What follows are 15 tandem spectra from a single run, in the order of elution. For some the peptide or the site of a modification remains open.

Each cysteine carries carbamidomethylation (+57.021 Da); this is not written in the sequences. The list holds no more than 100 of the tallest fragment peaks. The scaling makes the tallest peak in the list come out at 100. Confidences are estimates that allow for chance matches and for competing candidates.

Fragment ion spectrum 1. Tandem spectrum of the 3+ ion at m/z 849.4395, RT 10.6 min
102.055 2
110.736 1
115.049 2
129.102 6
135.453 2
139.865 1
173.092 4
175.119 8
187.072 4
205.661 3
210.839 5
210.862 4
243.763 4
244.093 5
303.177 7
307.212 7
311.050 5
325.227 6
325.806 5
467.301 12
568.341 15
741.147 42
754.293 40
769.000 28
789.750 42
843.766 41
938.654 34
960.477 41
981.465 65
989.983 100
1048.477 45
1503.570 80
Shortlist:
* KPVAATPAGENGDESAPTTARPPRR (60%)
Fragment matches:
102.055  imm(E)
175.119  y1
307.212  b3-H2O
325.227  b3
467.301  b5
568.341  b6
843.766  p-NH3^3+
981.465  y19-NH3^2+
989.983  y19^2+

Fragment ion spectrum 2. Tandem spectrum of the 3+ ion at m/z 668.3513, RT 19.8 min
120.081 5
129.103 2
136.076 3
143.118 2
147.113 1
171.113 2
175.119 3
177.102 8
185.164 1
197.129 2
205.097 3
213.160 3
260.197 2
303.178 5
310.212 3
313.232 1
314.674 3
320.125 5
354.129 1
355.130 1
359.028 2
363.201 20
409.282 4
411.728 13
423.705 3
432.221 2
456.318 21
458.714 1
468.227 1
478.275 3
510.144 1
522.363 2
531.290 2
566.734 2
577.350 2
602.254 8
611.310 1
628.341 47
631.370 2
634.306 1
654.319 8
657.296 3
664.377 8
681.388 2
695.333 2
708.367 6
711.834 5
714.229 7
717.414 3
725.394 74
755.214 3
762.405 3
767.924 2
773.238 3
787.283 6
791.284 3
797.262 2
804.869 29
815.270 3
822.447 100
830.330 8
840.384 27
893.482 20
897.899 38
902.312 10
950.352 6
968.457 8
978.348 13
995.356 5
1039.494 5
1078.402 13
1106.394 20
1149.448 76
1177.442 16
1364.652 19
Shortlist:
* AVTPAKAPVEAGSCSVFVGR (90%)
Chemical formula: C87H143N25O27S | Matched intensity: 8%
Fragment matches:
120.081  imm(F)
143.118  a2
171.113  b2
175.119  y1
478.275  y4
577.350  y5
634.306  y12^2+
664.377  y6
968.457  y9
1039.494  y10
1364.652  y13

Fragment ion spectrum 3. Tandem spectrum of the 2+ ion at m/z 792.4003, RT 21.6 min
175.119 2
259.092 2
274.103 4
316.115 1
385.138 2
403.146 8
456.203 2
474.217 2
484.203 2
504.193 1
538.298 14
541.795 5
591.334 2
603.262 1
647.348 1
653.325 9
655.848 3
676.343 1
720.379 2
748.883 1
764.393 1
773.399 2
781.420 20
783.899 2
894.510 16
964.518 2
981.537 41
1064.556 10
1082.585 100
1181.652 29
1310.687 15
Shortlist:
* SGEEVTSLKDYVTR (99%)
Chemical formula: C67H110N18O26 | Matched intensity: 93%
Fragment matches:
175.119  y1
259.092  int EE
274.103  b3
316.115  int GEE
385.138  b4-H2O
403.146  b4
484.203  b5-H2O
538.298  y4
541.795  y9^2+
591.334  y10^2+
603.262  b6
653.325  y5
655.848  y11^2+
720.379  y12^2+
748.883  y13^2+
764.393  y6-NH3
781.420  y6
894.510  y7
964.518  y8-NH3
981.537  y8
1082.585  y9
1181.652  y10
1310.687  y11

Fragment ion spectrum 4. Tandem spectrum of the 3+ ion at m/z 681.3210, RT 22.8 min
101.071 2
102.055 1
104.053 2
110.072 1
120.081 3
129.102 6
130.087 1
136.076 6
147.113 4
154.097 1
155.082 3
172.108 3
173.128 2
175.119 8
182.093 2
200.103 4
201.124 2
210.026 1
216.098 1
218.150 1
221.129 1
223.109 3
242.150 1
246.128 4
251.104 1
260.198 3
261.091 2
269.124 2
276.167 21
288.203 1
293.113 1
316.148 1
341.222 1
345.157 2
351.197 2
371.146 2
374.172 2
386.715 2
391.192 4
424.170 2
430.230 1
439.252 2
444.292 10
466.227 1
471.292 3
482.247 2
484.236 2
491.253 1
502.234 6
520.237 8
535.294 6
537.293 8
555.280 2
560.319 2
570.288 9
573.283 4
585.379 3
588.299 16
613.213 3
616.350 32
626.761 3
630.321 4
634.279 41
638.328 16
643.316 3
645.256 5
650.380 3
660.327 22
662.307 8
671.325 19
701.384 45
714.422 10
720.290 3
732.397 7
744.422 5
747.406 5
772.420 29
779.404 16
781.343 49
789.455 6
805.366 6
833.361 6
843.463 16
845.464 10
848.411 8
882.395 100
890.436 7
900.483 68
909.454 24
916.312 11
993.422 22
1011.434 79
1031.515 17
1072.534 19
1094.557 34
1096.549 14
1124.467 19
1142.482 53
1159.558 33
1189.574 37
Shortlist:
* KATEASLAQMETFNEDTR (99%)
Chemical formula: C84H136N24O33S | Matched intensity: 56%
Fragment matches:
101.071  imm(Q)
102.055  imm(E)
104.053  imm(M)
120.081  imm(F)
172.108  int AQ-CO
173.128  int SL-CO
175.119  y1
200.103  int AQ
201.124  int SL
261.091  int ME
276.167  y2
351.197  b7^2+
374.172  y3-NH3
386.715  b8^2+
391.192  y3
430.230  b4
484.236  b5-NH3
520.237  y4
570.288  b6-H2O
588.299  b6
634.279  y5
701.384  b7
744.422  a8
772.420  b8
781.343  y6
882.395  y7
900.483  b9
993.422  y8-H2O
1011.434  y8
1031.515  b10
1124.467  y9-H2O
1142.482  y9

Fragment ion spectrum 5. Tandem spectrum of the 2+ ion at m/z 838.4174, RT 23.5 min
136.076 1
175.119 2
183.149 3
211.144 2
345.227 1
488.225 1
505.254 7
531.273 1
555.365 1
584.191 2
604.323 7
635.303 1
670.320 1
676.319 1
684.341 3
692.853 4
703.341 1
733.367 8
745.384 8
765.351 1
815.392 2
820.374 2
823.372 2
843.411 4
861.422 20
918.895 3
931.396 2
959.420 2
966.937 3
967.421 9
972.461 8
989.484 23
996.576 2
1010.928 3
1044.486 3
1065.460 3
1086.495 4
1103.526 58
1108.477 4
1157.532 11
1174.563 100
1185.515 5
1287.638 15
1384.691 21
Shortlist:
* FGSPIANQQEVCGIR (99%)
Chemical formula: C71H114N22O23S | Matched intensity: 83%
Fragment matches:
175.119  y1
183.149  int PI-CO
211.144  int PI
345.227  y3
488.225  y4-NH3
505.254  y4
604.323  y5
670.320  b7-NH3
684.341  y12-NH3^2+
692.853  y12^2+
733.367  y6
843.411  y7-H2O
861.422  y7
972.461  y8-NH3
989.484  y8
1086.495  y9-NH3
1103.526  y9
1157.532  y10-NH3
1174.563  y10
1287.638  y11
1384.691  y12

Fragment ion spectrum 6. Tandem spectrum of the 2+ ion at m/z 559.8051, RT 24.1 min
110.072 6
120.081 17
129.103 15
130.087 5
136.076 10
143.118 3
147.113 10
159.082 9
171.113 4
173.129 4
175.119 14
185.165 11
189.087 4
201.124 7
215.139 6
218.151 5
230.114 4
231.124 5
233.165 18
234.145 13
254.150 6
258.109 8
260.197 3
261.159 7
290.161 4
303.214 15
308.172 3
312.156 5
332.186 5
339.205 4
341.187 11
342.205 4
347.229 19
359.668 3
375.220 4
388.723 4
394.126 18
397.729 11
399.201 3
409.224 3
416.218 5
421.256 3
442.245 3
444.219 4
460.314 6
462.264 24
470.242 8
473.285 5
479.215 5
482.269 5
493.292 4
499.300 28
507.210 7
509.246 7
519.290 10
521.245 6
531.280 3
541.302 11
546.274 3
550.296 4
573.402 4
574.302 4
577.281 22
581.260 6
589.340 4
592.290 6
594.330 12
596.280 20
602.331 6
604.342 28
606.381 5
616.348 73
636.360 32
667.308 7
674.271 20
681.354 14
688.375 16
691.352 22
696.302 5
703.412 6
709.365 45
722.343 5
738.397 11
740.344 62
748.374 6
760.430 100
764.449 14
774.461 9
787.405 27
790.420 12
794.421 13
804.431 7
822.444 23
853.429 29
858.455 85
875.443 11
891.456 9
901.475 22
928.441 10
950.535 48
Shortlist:
* FLAGNPGPFAK (99%)
Chemical formula: C54H79N13O13 | Matched intensity: 24%
Fragment matches:
120.081  imm(F)
129.103  y1-H2O
130.087  y1-NH3
147.113  y1
201.124  y2-NH3
218.151  y2
233.165  a2
261.159  b2
399.201  int PGPF
462.264  y4
470.242  int PGPFA
519.290  y5
616.348  y6
787.405  y8
858.455  y9
Likely co-fragmented peptide: DTGKHGLIIYDDLSK (3+, m/z 558.96): y2 234.145, y3 347.229, y5 577.281, b6 596.280, b7 709.365, y6 740.344, b8 822.444, y7 853.429

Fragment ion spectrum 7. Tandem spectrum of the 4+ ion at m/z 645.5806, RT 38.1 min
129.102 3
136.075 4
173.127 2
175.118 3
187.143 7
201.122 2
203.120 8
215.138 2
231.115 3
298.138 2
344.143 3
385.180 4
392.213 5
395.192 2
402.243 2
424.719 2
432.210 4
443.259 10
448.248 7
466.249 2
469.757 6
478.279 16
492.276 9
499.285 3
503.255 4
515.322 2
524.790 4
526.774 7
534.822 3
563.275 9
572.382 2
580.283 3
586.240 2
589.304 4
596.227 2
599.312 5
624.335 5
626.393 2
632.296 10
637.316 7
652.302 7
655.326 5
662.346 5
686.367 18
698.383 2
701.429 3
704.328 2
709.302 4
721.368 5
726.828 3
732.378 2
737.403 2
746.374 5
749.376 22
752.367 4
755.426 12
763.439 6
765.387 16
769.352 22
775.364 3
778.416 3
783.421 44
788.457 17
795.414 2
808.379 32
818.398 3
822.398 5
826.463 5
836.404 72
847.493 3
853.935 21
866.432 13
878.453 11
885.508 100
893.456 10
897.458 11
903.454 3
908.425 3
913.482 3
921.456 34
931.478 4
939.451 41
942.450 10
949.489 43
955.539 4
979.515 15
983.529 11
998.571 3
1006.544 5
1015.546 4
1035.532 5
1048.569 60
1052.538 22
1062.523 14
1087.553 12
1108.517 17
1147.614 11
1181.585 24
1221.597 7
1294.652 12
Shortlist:
* MVIANSEKPDSIIEIGIHEAQER (90%)
Chemical formula: C110H183N31O38S | Matched intensity: 22%
Fragment matches:
175.118  y1
203.120  a2
231.115  b2
385.180  y6^2+
503.255  y4
526.774  y9^2+
632.296  y5
655.326  int PDSIIE
769.352  y6
853.935  y15^2+
897.458  b17-NH3^2+
921.456  y8-H2O
939.451  y8
1052.538  y9
1181.585  y10
1294.652  y11

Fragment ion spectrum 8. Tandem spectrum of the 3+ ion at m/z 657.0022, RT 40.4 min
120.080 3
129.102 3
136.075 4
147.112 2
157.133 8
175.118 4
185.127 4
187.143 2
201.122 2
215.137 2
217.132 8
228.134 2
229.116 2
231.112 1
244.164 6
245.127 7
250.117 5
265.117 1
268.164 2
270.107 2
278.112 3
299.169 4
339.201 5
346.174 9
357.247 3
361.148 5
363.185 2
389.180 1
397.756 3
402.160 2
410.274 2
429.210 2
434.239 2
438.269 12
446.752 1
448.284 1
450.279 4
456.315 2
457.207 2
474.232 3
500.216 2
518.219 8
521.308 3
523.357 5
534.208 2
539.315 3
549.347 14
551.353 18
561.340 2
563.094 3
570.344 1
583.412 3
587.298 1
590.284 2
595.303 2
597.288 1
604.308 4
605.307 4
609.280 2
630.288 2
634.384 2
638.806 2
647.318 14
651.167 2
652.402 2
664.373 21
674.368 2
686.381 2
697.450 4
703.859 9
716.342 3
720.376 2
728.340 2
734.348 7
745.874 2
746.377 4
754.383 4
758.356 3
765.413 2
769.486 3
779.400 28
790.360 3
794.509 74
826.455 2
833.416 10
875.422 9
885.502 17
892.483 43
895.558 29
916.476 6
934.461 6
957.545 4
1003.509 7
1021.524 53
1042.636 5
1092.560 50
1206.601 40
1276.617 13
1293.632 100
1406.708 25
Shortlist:
* ALNYTLSNAELDDVFKR (99%)
Chemical formula: C87H137N23O29 | Matched intensity: 58%
Fragment matches:
120.080  imm(F)
136.075  imm(Y)
157.133  a2
175.118  y1
185.127  b2
187.143  int TL-CO
201.122  int LS
215.137  int TL
217.132  y3-NH3^2+
228.134  int LN
229.116  int LD
250.117  int NY-CO
265.117  int YT
278.112  int NY
299.169  b3
402.160  int SNAE
450.279  y3
549.347  y4
638.806  y11-NH3^2+
647.318  y11^2+
664.373  y5
703.859  y12^2+
745.874  y13-NH3^2+
754.383  y13^2+
779.400  y6
892.483  y7
1003.509  y8-H2O
1021.524  y8
1092.560  y9
1206.601  y10
1276.617  y11-NH3
1293.632  y11
1406.708  y12

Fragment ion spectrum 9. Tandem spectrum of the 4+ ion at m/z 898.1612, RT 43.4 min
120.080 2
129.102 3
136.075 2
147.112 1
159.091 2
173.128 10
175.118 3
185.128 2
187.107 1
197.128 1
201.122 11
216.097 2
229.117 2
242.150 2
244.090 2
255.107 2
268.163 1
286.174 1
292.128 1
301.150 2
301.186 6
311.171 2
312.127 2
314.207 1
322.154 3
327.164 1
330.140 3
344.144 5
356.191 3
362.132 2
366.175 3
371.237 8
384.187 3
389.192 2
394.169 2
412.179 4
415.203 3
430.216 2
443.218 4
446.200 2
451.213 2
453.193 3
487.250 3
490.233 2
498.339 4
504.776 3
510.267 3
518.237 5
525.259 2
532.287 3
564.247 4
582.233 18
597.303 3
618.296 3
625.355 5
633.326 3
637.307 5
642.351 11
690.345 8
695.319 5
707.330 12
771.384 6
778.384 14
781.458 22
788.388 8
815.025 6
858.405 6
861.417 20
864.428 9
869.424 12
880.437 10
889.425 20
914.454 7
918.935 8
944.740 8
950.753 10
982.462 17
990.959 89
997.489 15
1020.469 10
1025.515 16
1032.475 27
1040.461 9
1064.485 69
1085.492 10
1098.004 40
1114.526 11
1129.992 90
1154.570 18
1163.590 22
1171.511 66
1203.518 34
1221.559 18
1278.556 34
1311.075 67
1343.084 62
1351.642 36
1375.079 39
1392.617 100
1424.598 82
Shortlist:
* SLIGANSVVEDVM[+15.9949]MM[+15.9949]GSDFYEKEEDRPNLPGK (80%)
* SLIGANSVVEDVMM[+15.9949]M[+15.9949]GSDFYEKEEDRPNLPGK (5%)
The fragments leave the site open.
Fragment matches (best match):
120.080  imm(F)
129.102  y1-H2O
136.075  imm(Y)
147.112  y1
173.128  a2
187.107  y2-NH3
201.122  b2
242.150  int IGA
268.163  int LPG
286.174  int SVV
301.150  int NSV
301.186  y3
314.207  b3
330.140  int GANS
344.144  int VED
356.191  int IGAN
362.132  int DVM[+15.9949]
625.355  y6
633.326  y11-NH3^2+
781.458  y7
861.417  y14^2+
918.935  y15^2+
982.462  y17-NH3^2+
990.959  y17^2+
1025.515  y9
1032.475  y18-CH4SO^2+
1064.485  y18^2+
1098.004  y19-CH4SO^2+
1129.992  y19^2+
1154.570  y10
1171.511  y20-CH4SO^2+
1203.518  y20^2+
1343.084  y23-CH4SO^2+
1375.079  y23^2+
1392.617  y24-CH4SO^2+
1424.598  y24^2+

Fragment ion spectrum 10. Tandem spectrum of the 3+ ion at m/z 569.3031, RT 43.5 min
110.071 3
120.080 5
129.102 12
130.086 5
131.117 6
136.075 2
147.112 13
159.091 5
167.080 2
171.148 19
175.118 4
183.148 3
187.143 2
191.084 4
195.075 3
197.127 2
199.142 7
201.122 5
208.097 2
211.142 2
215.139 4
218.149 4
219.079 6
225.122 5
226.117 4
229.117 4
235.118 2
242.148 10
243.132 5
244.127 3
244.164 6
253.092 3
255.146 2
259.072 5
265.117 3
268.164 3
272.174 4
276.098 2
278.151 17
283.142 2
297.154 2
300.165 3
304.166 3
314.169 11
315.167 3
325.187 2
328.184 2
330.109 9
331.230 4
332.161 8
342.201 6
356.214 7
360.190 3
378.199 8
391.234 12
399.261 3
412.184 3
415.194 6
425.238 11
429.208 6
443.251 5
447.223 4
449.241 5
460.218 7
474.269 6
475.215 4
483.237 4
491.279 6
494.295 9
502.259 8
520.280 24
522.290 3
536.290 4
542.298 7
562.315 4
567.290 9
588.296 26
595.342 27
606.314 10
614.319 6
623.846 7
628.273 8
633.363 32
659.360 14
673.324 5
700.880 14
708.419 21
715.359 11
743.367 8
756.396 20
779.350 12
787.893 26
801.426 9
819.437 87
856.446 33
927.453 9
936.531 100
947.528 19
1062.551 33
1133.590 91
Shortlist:
* LQM[+15.9949]AIADKWIELMK (99%)
Chemical formula: C77H128N18O21S2 | Matched intensity: 47%
Fragment matches:
129.102  y1-H2O
130.086  y1-NH3
147.112  y1
159.091  imm(W)
191.084  int M[+15.9949]A-CO
215.139  int IE-CO
219.079  int M[+15.9949]A
225.122  b2-NH3
242.148  b2
243.132  int IE
244.127  int DK
276.098  int QM[+15.9949]
278.151  y2
325.187  b3-CH4SO
332.161  int M[+15.9949]AI
356.214  int IEL
391.234  y3
429.208  int WIE
460.218  b4
474.269  y7^2+
502.259  y4-H2O
520.280  y4
623.846  y10^2+
633.363  y5
659.360  y11^2+
787.893  y13-H2O^2+
801.426  y6-H2O
819.437  y6
947.528  y7
1062.551  y8
1133.590  y9
Likely co-fragmented peptide: VVDLITYIAK (2+, m/z 567.84): b2 199.142, y2 218.149, b3 314.169, y3 331.230, y4 494.295, y5 595.342, y6 708.419, y8 936.531

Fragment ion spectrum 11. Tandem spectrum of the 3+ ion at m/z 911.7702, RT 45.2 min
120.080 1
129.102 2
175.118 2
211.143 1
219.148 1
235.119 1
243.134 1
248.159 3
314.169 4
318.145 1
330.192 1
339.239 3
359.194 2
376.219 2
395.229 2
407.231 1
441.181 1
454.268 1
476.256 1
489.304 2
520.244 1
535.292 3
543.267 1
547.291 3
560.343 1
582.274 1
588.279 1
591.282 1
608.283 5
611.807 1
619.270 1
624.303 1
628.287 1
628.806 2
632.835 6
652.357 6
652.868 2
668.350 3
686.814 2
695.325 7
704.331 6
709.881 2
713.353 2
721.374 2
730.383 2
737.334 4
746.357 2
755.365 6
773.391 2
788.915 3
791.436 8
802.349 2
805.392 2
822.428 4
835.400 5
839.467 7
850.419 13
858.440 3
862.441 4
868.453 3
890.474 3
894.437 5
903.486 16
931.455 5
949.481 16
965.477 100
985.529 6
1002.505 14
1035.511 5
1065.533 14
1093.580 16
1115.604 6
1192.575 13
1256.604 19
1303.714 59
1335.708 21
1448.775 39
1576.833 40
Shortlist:
* HPLMEELVNENTFITEDSVQLM[+15.9949]K (90%)
Chemical formula: C118H189N29O41S2 | Matched intensity: 32%
Fragment matches:
120.080  imm(F)
129.102  y1-H2O
235.119  b2
330.192  b3-H2O
407.231  y3
535.292  y4
588.279  b10-NH3^2+
608.283  b5
695.325  b12-H2O^2+
704.331  b12^2+
713.353  int PLMEEL
737.334  b6
850.419  b7
931.455  b8-H2O
949.481  b8
965.477  y8
1192.575  b10
Likely co-fragmented peptide: VFSADPLKPFIGGGFDR (2+, m/z 911.97): y1 175.118, b5 520.244, b7 730.383, y10 1093.580, y12 1303.714

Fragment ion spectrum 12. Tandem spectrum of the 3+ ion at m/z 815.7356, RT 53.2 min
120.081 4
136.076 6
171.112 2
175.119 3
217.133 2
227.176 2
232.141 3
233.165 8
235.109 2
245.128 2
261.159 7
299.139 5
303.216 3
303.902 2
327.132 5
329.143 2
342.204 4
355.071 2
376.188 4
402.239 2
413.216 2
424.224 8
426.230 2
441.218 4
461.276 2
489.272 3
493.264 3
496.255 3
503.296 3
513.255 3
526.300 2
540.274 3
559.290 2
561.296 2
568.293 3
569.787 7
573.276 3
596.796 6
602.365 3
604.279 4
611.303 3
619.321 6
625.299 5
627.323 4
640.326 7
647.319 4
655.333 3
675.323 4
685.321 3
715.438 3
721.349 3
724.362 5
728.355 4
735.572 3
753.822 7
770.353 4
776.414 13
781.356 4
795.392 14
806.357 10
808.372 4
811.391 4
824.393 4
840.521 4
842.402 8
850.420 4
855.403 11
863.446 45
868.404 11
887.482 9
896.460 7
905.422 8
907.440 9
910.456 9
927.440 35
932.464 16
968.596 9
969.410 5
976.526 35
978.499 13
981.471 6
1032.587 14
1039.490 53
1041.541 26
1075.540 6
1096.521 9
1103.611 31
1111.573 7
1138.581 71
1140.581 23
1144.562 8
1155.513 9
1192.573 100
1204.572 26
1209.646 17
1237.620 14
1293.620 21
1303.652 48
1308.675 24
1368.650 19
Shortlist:
* LLDFINYSWTPYHAVEYASR (99%)
Chemical formula: C116H161N27O32 | Matched intensity: 20%
Fragment matches:
120.081  imm(F)
136.076  imm(Y)
175.119  y1
227.176  b2
245.128  y2-NH3
342.204  b3
461.276  a4
489.272  b4
496.255  y4
596.796  y10^2+
602.365  b5
625.299  y5
647.319  y11^2+
724.362  y6
795.392  y7
932.464  y8
1192.573  y10
1293.620  y11

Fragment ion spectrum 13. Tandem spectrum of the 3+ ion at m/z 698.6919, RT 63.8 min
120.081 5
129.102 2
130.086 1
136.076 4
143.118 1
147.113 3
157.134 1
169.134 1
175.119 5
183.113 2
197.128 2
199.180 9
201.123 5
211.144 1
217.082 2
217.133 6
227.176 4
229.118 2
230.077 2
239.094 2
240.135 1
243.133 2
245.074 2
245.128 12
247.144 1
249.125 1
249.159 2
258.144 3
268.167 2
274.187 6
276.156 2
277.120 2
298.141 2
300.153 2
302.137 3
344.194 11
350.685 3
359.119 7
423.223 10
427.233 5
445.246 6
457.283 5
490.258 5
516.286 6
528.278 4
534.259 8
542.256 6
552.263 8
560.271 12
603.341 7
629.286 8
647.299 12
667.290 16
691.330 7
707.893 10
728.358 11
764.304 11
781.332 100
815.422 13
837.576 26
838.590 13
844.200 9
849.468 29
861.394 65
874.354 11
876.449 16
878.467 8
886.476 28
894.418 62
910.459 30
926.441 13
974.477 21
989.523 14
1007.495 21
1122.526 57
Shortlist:
* LLPFVTDSVDLINDEFEK (99%)
Chemical formula: C96H148N20O32 | Matched intensity: 45%
Fragment matches:
120.081  imm(F)
129.102  y1-H2O
130.086  y1-NH3
147.113  y1
199.180  a2
227.176  b2
258.144  y2-H2O
276.156  y2
344.194  int PFV
359.119  int NDE
423.223  y3
445.246  int PFVT
534.259  y4-H2O
552.263  y4
560.271  int PFVTD
647.299  int PFVTDS
667.290  y5
764.304  y6-NH3
781.332  y6
894.418  y7
1007.495  y8
1122.526  y9

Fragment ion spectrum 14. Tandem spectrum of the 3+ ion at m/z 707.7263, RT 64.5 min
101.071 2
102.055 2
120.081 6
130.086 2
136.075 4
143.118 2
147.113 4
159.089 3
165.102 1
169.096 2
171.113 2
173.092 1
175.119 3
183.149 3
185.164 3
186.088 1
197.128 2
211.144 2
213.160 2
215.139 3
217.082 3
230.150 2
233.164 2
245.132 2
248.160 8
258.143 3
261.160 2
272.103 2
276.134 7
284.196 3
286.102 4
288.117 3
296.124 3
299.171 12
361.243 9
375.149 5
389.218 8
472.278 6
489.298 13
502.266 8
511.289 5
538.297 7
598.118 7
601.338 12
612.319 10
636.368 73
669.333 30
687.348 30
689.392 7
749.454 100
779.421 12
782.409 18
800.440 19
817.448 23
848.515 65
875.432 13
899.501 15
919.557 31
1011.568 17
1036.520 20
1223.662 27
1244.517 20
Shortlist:
* LGQVGTMLVSSEAVIFQLTK (99%)
Chemical formula: C95H161N23O29S | Matched intensity: 68%
Fragment matches:
101.071  imm(Q)
102.055  imm(E)
120.081  imm(F)
130.086  y1-NH3
143.118  a2
147.113  y1
171.113  b2
185.164  int LV-CO
186.088  int GQ
197.128  int LT-H2O
213.160  int LV
215.139  int LT
217.082  int SE
230.150  y2-H2O
233.164  int IF-CO
245.132  int ML
248.160  y2
258.143  int VGT
261.160  int IF
276.134  int FQ
284.196  int AVI
288.117  int SEA
299.171  b3
361.243  y3
375.149  int SSEA
389.218  int IFQ
472.278  y4-NH3
489.298  y4
538.297  b6-H2O
636.368  y5
669.333  b7-H2O
687.348  b7
749.454  y6
800.440  b8
848.515  y7
899.501  b9
919.557  y8

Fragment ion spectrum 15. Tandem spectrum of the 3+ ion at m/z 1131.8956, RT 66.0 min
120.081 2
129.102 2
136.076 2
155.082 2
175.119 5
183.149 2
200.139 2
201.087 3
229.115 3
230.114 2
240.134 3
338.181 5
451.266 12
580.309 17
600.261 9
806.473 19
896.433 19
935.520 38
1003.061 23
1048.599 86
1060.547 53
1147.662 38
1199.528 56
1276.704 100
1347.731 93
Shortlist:
* EFLWQEGHTAFATQAEAEAEVLEILELYR (90%)
Chemical formula: C155H229N37O49 | Matched intensity: 81%
Fragment matches:
120.081  imm(F)
136.076  imm(Y)
175.119  y1
201.087  int AE
229.115  int EV
230.114  int TQ
338.181  y2
451.266  y3
580.309  y4
806.473  y6
935.520  y7
1048.599  y8
1147.662  y9
1199.528  b10
1276.704  y10
1347.731  y11

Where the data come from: This sample is of Polytomella sp. SAG 198.80 origin. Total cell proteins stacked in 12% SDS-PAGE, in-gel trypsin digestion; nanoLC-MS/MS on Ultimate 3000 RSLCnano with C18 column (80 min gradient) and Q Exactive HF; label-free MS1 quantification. Sample conditions: strain: SAG 198.80; material: cells; medium: HAP medium with acetate (1 gC/L); time: exponential growth phase. The digest was prepared with trypsin. Instrument for these spectra: Q Exactive HF.